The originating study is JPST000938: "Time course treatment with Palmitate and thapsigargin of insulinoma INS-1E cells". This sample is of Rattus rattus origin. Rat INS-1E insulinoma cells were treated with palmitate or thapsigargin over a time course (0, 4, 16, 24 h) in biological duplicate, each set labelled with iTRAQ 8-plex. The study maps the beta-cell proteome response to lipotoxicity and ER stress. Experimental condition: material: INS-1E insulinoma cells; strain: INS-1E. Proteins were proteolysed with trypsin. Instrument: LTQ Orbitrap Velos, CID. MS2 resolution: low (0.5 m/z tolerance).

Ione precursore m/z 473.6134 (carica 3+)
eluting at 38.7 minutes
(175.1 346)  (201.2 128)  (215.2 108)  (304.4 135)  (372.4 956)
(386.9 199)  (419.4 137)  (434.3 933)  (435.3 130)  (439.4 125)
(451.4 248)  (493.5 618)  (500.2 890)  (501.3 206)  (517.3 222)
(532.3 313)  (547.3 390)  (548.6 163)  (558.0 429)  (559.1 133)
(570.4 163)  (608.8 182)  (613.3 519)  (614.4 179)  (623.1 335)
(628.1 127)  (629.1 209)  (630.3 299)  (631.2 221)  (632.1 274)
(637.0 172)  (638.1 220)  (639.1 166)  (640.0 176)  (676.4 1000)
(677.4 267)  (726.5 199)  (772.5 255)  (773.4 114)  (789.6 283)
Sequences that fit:
#1 (+304.21)-ELELLGRER - 99%
Formula: C54[13C]7H107N18[15N]O19 | Calculated monoisotopic mass: 1417.8196 Da | Bond coverage: 6 of 8 | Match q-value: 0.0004 | Observed mass: 1417.818 Da | Residues the ladder does not order: G6-E8
Ion assignments: {"175.1": "y1", "372.4": "y6++", "434.3": "b1", "435.3": "b1 13C", "493.5": "y8++", "517.3": "y4", "547.3": "b2", "623.1": "b8++", "630.3": "y5", "676.4": "b3", "677.4": "b3 13C", "726.5": "y6-NH3", "789.6": "b4"}